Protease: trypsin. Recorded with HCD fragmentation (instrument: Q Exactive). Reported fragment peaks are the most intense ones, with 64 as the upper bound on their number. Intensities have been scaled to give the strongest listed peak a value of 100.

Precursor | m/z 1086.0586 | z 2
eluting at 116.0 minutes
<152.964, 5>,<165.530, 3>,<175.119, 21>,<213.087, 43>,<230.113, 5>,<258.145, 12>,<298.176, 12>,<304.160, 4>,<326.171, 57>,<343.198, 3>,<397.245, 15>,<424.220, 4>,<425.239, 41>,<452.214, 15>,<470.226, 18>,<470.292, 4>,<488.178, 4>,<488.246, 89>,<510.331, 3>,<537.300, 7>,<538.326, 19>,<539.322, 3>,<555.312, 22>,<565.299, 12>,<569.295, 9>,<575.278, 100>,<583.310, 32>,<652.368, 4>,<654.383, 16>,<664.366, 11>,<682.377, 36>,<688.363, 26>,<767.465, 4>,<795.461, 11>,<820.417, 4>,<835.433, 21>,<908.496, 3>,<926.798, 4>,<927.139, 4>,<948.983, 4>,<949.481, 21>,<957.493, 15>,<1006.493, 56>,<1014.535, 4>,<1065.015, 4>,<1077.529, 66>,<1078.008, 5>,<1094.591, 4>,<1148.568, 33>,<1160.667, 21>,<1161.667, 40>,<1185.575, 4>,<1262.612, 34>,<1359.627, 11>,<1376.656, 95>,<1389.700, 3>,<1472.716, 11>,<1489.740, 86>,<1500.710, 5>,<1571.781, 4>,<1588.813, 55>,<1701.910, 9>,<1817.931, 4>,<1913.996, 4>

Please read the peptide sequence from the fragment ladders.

Precursor: m/z 1086.0586; charge: 2+; neutral mass: 2170.103 Da.

Beginning at water plus a proton (19.018), read the y ions from the C-terminus:
y1 175.119: +156.101 = R
y2 304.160: +129.041 = E
y4 488.246: +184.086 = a gap that could be P + S
y5 575.278: +87.032 = S
y6 688.363: +113.085 = L/I
y7 835.433: +147.070 = F
y8 949.481: +114.048 = N
y9 1006.493: +57.012 = G
y10 1077.529: +71.036 = A
y11 1148.568: +71.039 = A
y12 1262.612: +114.044 = N
y13 1376.656: +114.044 = N
y14 1489.740: +113.084 = L/I
y15 1588.813: +99.073 = V
y16 1701.910: +113.097 = L/I
Remainder from the last y ion to MH+: 469.20 = a gap, left open

b series, N-terminal end first, starting from the mass of a proton (1.007):
b? 258.145: +257.138 = a gap that could be E + K, or R + T
b? 470.226: +212.081 = a gap that could be D + P
b? 583.310: +113.084 = L/I
b? 682.377: +99.067 = V
b? 795.461: +113.084 = L/I
b? 1094.591: +299.130 = a gap, left open

Sequence with mass gaps: <gap 257.138><gap 212.081>LVLNNAAGNFLS<gap 184.086>ER. L stands for leucine or isoleucine, which have the same mass.

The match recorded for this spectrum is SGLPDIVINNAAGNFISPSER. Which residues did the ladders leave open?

SGL accounts for the 257.138 gap (calc. 257.138).
PD accounts for the 212.081 gap (calc. 212.080).
PS accounts for the 184.086 gap (calc. 184.085).
Whole peptide: calculated 2170.102 Da, measured 2170.103.

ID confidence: almost certain
Peak labels: 575.278 (y5); 1376.656 (y13); 488.246 (y4); 1489.740 (y14); 1077.529 (y10); 326.171 (internal-LPD); 1006.493 (y9); 1588.813 (y15); 213.087 (internal-PD); 425.239 (internal-PDIV); 682.377 (b7); 1262.612 (y12); 1148.568 (y11); 583.310 (b6); 688.363 (y6); 555.312 (a6); 949.481 (y8); 835.433 (y7); 175.119 (y1); 538.326 (internal-PDIVI); 470.226 (b5); 654.383 (a7); 452.214 (b5-H2O); 957.493 (y18^2); 258.145 (b3); 298.176 (internal-ISP); 565.299 (b6-H2O); 1359.627 (y13-NH3); 1472.716 (y14-NH3); 664.366 (b7-H2O); 795.461 (b8); 1701.910 (y16); 1094.591 (b11); 948.983 (y18-NH3^2); 767.465 (a8); 304.160 (y2); 1571.781 (y15-NH3); 652.368 (internal-PDIVIN)